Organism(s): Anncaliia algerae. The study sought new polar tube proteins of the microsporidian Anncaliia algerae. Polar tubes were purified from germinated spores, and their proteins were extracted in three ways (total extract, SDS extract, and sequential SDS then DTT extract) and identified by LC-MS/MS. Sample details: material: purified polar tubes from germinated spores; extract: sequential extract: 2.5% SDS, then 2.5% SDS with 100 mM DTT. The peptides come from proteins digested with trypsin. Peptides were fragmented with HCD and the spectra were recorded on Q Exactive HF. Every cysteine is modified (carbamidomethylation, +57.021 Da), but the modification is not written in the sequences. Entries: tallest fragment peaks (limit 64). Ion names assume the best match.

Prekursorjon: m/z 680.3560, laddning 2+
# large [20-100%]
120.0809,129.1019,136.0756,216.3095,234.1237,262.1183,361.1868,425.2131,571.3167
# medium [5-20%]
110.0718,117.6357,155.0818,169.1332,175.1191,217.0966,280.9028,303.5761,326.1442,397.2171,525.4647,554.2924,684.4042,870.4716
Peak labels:
571.3167	y5
684.4042	y6 +I
262.1183	b2 +NF
361.1868	b3 +V
129.1019	y1-H2O
554.2924	y5-NH3
234.1237	a2
326.1442	int PNN
425.2131	int PNNV
120.0809	immonium F
Leading candidate: NFVEWIPNNVK [0.99]
Chemical formula: C64H94N16O17 | Calculated monoisotopic mass: 1358.6983 Da | Precursor error: -0.6 ppm | From protein: Tubulin beta chain (H312_01776, A0A059F0J8) | Stretches of unproven order: N1-F2, E4-W5, P7-K11